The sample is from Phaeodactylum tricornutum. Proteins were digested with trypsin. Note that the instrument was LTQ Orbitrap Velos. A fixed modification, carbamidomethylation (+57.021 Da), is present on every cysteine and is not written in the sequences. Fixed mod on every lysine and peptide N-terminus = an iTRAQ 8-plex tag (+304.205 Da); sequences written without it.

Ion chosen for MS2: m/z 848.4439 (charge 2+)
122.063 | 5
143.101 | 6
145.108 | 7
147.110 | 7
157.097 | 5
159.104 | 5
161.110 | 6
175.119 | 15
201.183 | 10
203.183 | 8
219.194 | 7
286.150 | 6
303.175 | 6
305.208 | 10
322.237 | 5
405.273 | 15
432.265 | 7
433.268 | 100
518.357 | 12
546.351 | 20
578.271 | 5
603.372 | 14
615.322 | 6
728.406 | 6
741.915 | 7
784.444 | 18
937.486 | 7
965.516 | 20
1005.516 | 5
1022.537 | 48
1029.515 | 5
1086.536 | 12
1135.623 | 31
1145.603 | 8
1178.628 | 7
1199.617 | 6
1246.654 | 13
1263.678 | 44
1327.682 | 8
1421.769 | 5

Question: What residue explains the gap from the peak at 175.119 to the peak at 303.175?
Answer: Between the peaks lies a gap of 128.056, matching glutamine (Q), for which the residue mass is 128.059.

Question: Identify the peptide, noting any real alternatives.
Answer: QIGPGM(ox)ITQM(ox)QR, probability 0.99

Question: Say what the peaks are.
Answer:
- y1, 175.119
- y2, 303.175
- y4, 578.271
- b1, 433.268
- b2, 546.351
- b3, 603.372
- y2-NH3, 286.150
- y11-CH4SO, 1199.617
- a1, 405.273
- a2, 518.357
- whole tag, 305.208

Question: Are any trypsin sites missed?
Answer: Count: 0.

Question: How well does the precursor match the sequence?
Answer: m/z calculated: 848.4448. Resulting error: -1.1 ppm.

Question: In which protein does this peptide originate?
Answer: J domain-containing protein (PHATRDRAFT_38015, B7G4P7), residues 163 to 174.